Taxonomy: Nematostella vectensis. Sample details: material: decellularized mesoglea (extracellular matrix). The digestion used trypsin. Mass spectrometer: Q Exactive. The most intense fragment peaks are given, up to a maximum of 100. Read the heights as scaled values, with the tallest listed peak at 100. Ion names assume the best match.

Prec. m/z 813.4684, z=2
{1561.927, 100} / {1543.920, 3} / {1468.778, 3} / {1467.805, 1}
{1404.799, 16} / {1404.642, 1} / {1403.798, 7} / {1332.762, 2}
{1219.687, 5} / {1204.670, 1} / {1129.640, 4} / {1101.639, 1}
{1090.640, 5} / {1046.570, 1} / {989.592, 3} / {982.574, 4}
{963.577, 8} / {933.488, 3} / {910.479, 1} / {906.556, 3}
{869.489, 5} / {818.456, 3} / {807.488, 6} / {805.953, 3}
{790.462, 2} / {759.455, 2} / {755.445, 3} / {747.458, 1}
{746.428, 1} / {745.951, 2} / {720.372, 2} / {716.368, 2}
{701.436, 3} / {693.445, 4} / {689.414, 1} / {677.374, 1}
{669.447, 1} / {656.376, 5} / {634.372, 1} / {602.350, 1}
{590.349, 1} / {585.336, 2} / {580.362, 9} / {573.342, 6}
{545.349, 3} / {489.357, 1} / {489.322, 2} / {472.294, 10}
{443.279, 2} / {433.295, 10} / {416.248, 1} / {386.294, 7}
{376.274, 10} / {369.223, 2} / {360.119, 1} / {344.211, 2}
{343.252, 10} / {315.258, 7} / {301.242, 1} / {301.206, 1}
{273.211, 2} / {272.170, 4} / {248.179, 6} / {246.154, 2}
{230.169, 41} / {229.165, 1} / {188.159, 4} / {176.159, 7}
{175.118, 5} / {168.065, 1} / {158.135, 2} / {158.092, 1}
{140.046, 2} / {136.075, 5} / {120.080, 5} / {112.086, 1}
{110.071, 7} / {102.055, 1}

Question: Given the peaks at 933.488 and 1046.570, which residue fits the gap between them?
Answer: The residue matching the gap of 113.082 is leucine or isoleucine (L/I), residue mass 113.084.

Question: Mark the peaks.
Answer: {"y1+ +K[+229.1629]": 376.274, "y2+ +G": 433.295, "y3+ +F": 580.362, "y4+ +L": 693.445, "y5+ +N": 807.488, "y6+ +V": 906.556, "b1+ +[+229.1629]-L": 343.252, "b2+ +E": 472.294, "b3+ +T": 573.342, "b4+ +M[+15.9949]": 720.372, "b6+ +VN": 933.488, "b7+ +L": 1046.570, "y5-NH3+": 790.462, "y7-CH4SO+": 989.592, "y8-CH4SO+": 1090.640, "y9-CH4SO+": 1219.687, "b4-CH4SO+": 656.376, "b5-CH4SO+": 755.445, "b6-CH4SO+": 869.489, "b7-CH4SO+": 982.574, "b8-CH4SO+": 1129.640, "a1+": 315.258, "a3+": 545.349, "imm E": 102.055, "imm F": 120.080, "tag ion": 230.169}

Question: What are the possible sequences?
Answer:
#1 [+229.1629]-LETM[+15.9949]VNLFGK[+229.1629] (confidence 0.99)

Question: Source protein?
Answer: Dystroglycan 1 (NEMVEDRAFT_v1g244701, A7SEJ5), residues 720 to 729.

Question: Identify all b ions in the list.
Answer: b1, b2, b3, b4, b6 and b7.

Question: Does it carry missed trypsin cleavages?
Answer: It has none.

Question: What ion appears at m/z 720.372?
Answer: m/z 720.372 is b4+: the first 4 residues (LETM), charge 1+.